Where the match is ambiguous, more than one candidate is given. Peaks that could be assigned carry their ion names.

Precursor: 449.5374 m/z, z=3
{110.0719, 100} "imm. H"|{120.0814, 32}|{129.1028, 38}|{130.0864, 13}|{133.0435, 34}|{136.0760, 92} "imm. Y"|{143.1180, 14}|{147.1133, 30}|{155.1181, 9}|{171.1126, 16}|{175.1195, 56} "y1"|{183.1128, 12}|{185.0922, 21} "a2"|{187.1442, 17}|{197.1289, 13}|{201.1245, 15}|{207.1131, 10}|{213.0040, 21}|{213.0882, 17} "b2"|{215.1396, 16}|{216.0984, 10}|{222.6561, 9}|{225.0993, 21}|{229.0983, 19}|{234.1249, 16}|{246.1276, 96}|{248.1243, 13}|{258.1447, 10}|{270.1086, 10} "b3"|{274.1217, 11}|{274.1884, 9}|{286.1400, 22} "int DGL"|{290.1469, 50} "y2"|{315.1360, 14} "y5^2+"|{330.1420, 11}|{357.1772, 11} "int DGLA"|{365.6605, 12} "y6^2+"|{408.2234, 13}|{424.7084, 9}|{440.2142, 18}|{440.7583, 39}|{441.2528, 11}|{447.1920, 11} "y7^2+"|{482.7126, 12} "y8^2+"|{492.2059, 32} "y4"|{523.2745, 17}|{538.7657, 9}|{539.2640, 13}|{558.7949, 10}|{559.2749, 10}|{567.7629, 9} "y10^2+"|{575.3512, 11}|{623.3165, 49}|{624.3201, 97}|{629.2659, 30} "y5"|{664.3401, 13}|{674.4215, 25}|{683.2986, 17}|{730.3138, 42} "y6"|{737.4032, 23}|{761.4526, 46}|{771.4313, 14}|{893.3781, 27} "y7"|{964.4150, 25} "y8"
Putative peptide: PDGLAYTHSDDR (confidence 0.99)
PTMs: none
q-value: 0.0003
Protein match: Carboxypeptidase A1 (cpa1, Q4VBJ2)
Protein's organism: Danio rerio
Neutral mass: 1345.590 Da
Cleavage: one end was not made by the enzyme
Stretches of unproven order: P1-D2, S9-D10

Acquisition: The origin of the sample is Danio rerio. Recorded for this sample: material: gastrointestinal tract. Proteins were proteolysed with trypsin. The measurements used Q Exactive HF as the mass spectrometer and HCD for fragmentation.